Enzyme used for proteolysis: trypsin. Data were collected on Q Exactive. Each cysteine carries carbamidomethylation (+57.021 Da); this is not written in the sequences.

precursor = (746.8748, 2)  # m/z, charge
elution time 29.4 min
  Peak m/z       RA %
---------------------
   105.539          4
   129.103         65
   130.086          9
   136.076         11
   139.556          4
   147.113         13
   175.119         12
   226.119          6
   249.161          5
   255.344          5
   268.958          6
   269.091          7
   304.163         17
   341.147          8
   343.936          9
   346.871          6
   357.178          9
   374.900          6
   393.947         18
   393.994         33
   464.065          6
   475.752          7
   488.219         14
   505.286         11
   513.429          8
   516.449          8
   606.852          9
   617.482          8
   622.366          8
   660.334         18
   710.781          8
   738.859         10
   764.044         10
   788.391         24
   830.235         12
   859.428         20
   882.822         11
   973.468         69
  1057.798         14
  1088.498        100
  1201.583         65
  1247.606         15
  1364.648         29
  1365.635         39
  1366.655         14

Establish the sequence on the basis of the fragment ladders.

The precursor sits at m/z 746.8748 with charge 2+, so the neutral mass is 1491.735 Da.

Starting from water plus a proton (19.018), the y series reads from the C-terminus:
y1 175.119: +156.101 = R
y2 304.163: +129.044 = E
y? 660.334: +356.171 = an unresolved gap
y? 788.391: +128.057 = Q
y? 859.428: +71.037 = A
y? 973.468: +114.040 = N
y? 1088.498: +115.030 = D
y? 1201.583: +113.085 = L/I
y? 1364.648: +163.065 = Y
MH+ - last y ion: 128.09 = K

Result: KYLDNAQ[gap 356.171]ER, incomplete where a mass is shown. Each L may be isoleucine.

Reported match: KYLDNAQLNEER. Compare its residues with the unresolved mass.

- LNE: calculated 356.170, observed 356.171
Peptide mass: 1491.732 Da (calculated).

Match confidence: very strong
Ions assigned:
| m/z | ion |
|---|---|
| 136.076 | immonium Y |
| 175.119 | y1 |
| 304.163 | y2 |
| 357.178 | int LNE |
| 660.334 | y5 |
| 788.391 | y6 |
| 859.428 | y7 |
| 973.468 | y8 |
| 1088.498 | y9 |
| 1201.583 | y10 |
| 1364.648 | y11 |